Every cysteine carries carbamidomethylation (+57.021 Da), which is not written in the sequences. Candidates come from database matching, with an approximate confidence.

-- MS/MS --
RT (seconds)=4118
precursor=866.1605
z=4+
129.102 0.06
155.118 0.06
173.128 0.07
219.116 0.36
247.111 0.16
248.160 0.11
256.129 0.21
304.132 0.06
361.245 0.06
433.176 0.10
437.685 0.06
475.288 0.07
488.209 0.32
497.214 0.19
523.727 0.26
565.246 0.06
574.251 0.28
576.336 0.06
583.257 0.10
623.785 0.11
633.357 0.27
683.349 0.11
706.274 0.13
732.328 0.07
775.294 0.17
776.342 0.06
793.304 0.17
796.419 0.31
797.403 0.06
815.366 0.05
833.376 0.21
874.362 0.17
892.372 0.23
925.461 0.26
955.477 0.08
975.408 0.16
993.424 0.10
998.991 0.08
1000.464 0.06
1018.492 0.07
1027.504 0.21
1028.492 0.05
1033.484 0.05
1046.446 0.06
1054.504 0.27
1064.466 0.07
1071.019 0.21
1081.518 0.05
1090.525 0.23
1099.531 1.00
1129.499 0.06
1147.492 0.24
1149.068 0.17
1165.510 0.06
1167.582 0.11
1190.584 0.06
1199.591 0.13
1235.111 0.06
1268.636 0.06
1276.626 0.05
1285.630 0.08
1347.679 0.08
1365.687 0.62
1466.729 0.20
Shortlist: {"M(ox)VGESADSVTATVGSGSSNNKTPTLEEYGTNLTK": "99%"}
Modifications: oxidation on M1 | Molecular formula: C142H233N39O59S | Intensity explained: 75% | Bonds covered: 26 of 33 | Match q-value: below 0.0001 | Measured neutral mass: 3460.613 Da | Order taken from the database: M1-V2, S5-D7, S18-K21, T33-K34
Assignments:
ion	m/z
y1-H2O	129.102
a2	219.116
b2	247.111
y2	248.160
b3	304.132
y3	361.245
b4	433.176
y4	475.288
y5	576.336
y6	633.357
y12^2	683.349
b7	706.274
b8-H2O	775.294
b8	793.304
y7	796.419
b9-H2O	874.362
b9	892.372
y8	925.461
y17^2	955.477
b10-H2O	975.408
b10	993.424
y18^2	998.991
b11-CH4SO	1000.464
y19-H2O^2	1018.492
y19^2	1027.504
b11-H2O	1046.446
y9	1054.504
b11	1064.466
y20^2	1071.019
y21-H2O^2	1090.525
y21^2	1099.531
b12-H2O	1147.492
y22^2	1149.068
b12	1165.510
y10	1167.582
y23-H2O^2	1190.584
y23^2	1199.591
y24^2	1235.111
y11	1268.636
y25-H2O^2	1276.626
y25^2	1285.630
y12-H2O	1347.679
y12	1365.687
y13	1466.729

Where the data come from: Origin (species): Lathyrus oleraceus. The sample: material: chloroplast membrane fraction; extract: sucrose gradient membrane fraction, in-gel tryptic digest. Enzymatic digestion was performed using trypsin. Instrument: Orbitrap Eclipse.